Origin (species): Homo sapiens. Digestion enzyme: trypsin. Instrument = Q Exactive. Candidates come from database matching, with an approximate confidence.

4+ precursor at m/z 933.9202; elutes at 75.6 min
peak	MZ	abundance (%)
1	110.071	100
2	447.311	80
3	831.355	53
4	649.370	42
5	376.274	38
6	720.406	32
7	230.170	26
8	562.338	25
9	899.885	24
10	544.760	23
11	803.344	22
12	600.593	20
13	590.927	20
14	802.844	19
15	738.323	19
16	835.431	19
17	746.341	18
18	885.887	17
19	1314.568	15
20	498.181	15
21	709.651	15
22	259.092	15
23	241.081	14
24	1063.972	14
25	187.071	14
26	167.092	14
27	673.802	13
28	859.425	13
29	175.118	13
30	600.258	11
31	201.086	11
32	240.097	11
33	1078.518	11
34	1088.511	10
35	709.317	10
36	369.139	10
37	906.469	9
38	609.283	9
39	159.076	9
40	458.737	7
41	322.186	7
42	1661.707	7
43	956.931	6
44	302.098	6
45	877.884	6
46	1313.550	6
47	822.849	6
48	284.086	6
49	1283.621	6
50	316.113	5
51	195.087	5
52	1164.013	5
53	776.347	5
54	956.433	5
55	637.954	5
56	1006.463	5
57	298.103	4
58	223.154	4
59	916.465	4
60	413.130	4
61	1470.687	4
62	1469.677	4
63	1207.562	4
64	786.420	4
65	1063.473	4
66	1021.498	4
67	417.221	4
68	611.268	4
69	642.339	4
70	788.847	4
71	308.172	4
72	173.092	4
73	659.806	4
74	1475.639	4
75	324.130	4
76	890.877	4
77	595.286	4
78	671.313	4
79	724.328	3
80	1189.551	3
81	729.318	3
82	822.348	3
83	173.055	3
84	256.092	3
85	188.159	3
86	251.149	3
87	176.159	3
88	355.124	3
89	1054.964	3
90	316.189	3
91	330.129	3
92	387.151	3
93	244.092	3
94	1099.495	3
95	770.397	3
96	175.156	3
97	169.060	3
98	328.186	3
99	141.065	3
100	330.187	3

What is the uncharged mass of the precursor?
Result 3731.652 Da; calc: (m/z − 1.00728) × 4.

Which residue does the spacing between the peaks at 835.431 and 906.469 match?
The residue matching the gap of 71.038 is alanine (A), residue mass 71.037.

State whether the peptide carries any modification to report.
Yes, specifically a TMT 6/10/11-plex tag on the N-terminus and a TMT 6/10/11-plex tag on K31.

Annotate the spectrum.
immonium H = 110.071 | internal AS-H2O = 141.065 | internal AS = 159.076 | internal GH-CO = 167.092 | internal GE-H2O = 169.060 | internal GD = 173.055 | internal AE-CO = 173.092 | internal GE = 187.071 | internal GH = 195.087 | internal AE = 201.086 | internal HI-CO = 223.154 | tag ion = 230.170 | internal EE-H2O = 241.081 | internal GDA = 244.092 | internal HI = 251.149 | internal EE = 259.092 | internal EGD-H2O = 284.086 | internal EEG-H2O = 298.103 | internal EGD = 302.098 | internal GHI = 308.172 | internal EEG = 316.113 | internal EGH = 324.130 | internal IVD = 328.186 | internal EAE = 330.129 | b4++ = 330.187 | internal EQE-H2O = 369.139 | y1 = 376.274 | internal EQE = 387.151 | y2 = 447.311 | b6++ = 458.737 | b8++ = 544.760 | y3 = 562.338 | b14+++ = 600.258 | b14+++ M+1 = 600.593 | b9++ = 609.283 | b15+++ = 637.954 | b4-NH3 = 642.339 | y4 = 649.370 | y11-H2O++ = 659.806 | b10++ = 673.802 | b17+++ = 709.317 | b17+++ M+1 = 709.651 | y5 = 720.406 | b11-H2O++ = 729.318 | b11++ = 738.323 | b5-NH3 = 770.397 | b12++ = 802.844 | b12++ M+1 = 803.344 | b13-H2O++ = 822.348 | b13-NH3++ = 822.849 | b13++ = 831.355 | y6 = 835.431 | b14-H2O++ = 890.877 | b14++ = 899.885 | y7 = 906.469 | b6 = 916.465 | b15++ = 956.433 | b15++ M+1 = 956.931 | y8 = 1021.498 | b17-NH3++ = 1054.964 | b17++ = 1063.473 | y9 = 1078.518 | b8 = 1088.511 | y10-H2O = 1189.551 | y10 = 1207.562 | y23-NH3++ = 1314.568 | b11 = 1475.639 | b13 = 1661.707

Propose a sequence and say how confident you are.
(tmt)-SRGEQEGDEEEEGHIVDAEAEEGDADASDAK(tmt), probability 99%

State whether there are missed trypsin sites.
1: after R2.

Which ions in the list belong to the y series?
y1, y2, y3, y4, y5, y6, y7, y8, y9 and y10.

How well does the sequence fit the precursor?
Error in ppm: -1.2 (calculated m/z 933.9213).

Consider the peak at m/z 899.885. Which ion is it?
m/z 899.885 is assigned as b14++, that is, the first 14 residues (SRGEQEGDEEEEGH), charge 2+.